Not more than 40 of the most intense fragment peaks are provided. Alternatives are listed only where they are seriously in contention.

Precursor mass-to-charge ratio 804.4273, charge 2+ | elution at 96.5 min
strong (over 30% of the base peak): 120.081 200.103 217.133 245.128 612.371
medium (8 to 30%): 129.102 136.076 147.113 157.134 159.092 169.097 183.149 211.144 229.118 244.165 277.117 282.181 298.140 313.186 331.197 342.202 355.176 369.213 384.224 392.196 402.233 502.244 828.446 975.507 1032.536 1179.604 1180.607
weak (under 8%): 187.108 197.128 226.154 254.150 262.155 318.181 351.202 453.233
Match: ALPFFGFSEPIASPK
Confidence in the match: 99%
Modified residues: none; Mass error: +0.3 ppm; Protein's organism: Saccharomyces cerevisiae; Cleavage: one end was not made by the enzyme; Residues whose order the peaks leave open: A1-P3, S8-E9, P10-I11
Ion assignments: 217.133 int PF-CO | 245.128 int PF | 120.081 imm F | 612.371 y6 | 1032.536 y10 | 313.186 y3-H2O | 331.197 y3 | 244.165 y2 | 211.144 int LP | 183.149 int LP-CO | 157.134 a2 | 975.507 y9 | 282.181 b3 | 392.196 int PFF | 1180.607 y11+i | 1179.604 y11 | 828.446 y8 | 402.233 y4 | 129.102 y1-H2O | 384.224 y4-H2O | 369.213 int PIAS | 147.113 y1 | 226.154 y2-H2O

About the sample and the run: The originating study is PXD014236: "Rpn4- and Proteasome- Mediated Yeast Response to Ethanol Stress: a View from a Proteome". Sample source (organism): Saccharomyces cerevisiae. Cells lysed by sonication in ProteaseMAX, reduced, alkylated, trypsin digested, desalted on Oasis HLB. Nano LC C18 (120 min gradient) on Q Exactive HF, DDA top 15. Conditions of this sample: medium: YPD. The proteins were cleaved with trypsin. The mass spectrometer used for acquisition was Q Exactive HF.